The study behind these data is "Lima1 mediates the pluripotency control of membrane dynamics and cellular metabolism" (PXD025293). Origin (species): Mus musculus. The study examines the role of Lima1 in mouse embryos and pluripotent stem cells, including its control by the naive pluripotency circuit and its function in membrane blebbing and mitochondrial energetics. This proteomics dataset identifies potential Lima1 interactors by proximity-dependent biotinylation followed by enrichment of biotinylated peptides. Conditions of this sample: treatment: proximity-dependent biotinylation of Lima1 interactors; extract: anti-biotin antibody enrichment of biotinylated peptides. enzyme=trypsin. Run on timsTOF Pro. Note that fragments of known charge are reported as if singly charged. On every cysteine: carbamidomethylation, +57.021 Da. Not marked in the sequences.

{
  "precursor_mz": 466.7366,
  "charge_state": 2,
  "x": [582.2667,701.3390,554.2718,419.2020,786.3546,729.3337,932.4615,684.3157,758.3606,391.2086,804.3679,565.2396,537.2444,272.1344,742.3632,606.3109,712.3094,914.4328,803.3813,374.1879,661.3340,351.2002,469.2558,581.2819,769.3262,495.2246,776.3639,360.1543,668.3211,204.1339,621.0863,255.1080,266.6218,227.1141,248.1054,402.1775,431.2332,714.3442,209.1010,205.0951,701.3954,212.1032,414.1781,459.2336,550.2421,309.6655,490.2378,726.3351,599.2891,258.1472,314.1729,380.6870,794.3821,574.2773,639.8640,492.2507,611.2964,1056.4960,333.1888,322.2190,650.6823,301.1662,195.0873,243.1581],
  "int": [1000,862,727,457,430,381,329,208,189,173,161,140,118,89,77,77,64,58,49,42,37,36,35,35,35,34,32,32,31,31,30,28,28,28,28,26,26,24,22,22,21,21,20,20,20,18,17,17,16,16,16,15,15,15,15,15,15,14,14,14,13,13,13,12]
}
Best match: RDFYFGK
Match confidence: secure, 99%
PTMs: none | Elemental formula: C45H61N11O11 | Explained intensity: 77% | Cleavages seen: 6 of 6 | Precursor neutral mass: 931.459 Da | Specificity: one end was not made by the enzyme | Residues whose order the peaks leave open: none
Ions assigned:
- 204.13: y2
- 205.10: internal FG
- 255.11: b2-NH3
- 272.13: b2
- 333.19: y3-H2O
- 351.20: y3
- 391.21: a3
- 402.18: b3-NH3
- 419.20: b3
- 554.27: a4
- 565.24: b4-NH3
- 582.27: b4
- 661.33: y5
- 701.34: a5
- 712.31: b5-NH3
- 729.33: b5
- 758.36: a6
- 769.33: b6-NH3
- 776.36: y6
- 786.35: b6
- 932.46: parent